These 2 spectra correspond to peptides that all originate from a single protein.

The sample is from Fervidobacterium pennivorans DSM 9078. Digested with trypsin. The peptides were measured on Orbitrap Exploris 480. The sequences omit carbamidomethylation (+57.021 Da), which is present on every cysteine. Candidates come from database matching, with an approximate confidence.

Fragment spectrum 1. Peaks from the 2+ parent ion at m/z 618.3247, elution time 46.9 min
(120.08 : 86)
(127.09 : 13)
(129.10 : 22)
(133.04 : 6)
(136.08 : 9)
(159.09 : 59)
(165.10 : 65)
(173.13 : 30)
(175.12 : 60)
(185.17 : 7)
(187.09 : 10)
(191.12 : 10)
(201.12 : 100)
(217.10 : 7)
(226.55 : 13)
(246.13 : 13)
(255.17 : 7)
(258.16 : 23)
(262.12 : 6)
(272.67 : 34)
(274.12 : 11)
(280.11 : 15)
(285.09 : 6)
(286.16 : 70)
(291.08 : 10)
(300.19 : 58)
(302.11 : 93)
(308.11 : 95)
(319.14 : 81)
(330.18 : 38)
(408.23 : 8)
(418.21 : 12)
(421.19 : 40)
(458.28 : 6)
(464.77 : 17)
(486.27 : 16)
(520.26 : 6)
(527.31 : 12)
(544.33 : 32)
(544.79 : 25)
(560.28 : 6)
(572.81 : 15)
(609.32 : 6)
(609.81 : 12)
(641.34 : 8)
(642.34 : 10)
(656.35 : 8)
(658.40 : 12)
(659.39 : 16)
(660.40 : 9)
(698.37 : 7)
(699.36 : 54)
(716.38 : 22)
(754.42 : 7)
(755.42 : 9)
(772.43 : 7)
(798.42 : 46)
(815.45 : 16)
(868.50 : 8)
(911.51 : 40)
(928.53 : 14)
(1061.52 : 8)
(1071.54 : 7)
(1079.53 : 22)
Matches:
  FCLVGDVNRR (probable, 90%)
Peaks accounted for:
y1 +R: 175.12
y4 +VNR: 544.33
y5 2+ +D: 330.18
y6 +G: 716.38
y7 +V: 815.45
y7 2+: 408.23
y8 +L: 928.53
y8 2+: 464.77
y9 2+ +C: 544.79
b2 +FC: 308.11
b3 +L: 421.19
b4 +V: 520.26
b9: 1061.52
y4-NH3: 527.31
y5-NH3: 642.34
y6-H2O: 698.37
y6-NH3: 699.36
y7-NH3: 798.42
y8-NH3: 911.51
y9-NH3: 1071.54
a2: 280.11
parent-H2O 2+: 609.32
parent-NH3 2+: 609.81
internal CL-CO: 246.13
internal CL: 274.12
immonium F: 120.08
immonium C(cam): 133.04

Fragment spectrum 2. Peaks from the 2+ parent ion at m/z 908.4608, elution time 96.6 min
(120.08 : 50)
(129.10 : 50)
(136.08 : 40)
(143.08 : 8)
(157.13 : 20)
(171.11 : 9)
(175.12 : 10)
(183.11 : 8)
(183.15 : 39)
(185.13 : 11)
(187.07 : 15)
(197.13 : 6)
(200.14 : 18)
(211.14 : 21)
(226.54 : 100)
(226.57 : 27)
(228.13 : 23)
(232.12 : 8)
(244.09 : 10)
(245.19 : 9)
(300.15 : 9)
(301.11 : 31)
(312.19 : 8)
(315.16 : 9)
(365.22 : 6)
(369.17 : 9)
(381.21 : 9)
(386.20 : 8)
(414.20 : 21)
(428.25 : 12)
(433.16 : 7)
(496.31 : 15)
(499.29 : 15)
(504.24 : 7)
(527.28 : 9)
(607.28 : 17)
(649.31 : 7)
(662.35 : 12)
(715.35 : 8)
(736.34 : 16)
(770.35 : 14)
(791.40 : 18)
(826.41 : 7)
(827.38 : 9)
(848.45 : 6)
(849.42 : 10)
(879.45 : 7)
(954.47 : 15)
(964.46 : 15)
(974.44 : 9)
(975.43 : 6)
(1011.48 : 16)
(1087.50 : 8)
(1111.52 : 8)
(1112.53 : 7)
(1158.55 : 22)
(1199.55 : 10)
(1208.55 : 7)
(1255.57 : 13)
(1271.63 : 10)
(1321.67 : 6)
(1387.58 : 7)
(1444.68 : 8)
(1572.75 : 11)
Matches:
  AIKDAYEYGFLGENIL (confident, 99%)
Peaks accounted for:
y2 +IL: 245.19
b2 +AI: 185.13
b4 +KD: 428.25
b5 +A: 499.29
b6 +Y: 662.35
b7 +E: 791.40
b8 +Y: 954.47
b9 +G: 1011.48
b10 +F: 1158.55
b11 +L: 1271.63
y5-H2O: 527.28
a2: 157.13
internal LGE: 300.15
internal GEN: 301.11
internal KDA: 315.16
internal LGEN: 414.20
immonium F: 120.08
immonium Y: 136.08

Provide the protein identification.
NADH:ubiquinone oxidoreductase, NADH-binding (51 kD) subunit (Ferpe_1116, H9UCH4).

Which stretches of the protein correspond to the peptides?
AIKDAYEYGFLGENIL (240-255), FCLVGDVNRR (344-353).

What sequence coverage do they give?
Covered: 26 of 537 residues = 5%.